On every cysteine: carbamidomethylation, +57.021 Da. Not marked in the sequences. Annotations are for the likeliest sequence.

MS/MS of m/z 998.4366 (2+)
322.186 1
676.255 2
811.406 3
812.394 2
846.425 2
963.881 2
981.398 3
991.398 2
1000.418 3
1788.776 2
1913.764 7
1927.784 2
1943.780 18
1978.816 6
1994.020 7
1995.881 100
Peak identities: y8 at 846.425, b3 at 322.186, prec at 1995.881
Proposed sequence: AHICSHEEDAGVVCAGQR (0.60); other (0.40)
Observed mass: 1994.859 Da

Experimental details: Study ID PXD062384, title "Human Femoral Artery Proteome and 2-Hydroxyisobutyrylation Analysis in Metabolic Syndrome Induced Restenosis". The origin of the sample is Homo sapiens. The peptides result from digestion with trypsin. Data were collected on timsTOF Pro. Fragments with a clear isotope pattern were recalculated as singly charged ions.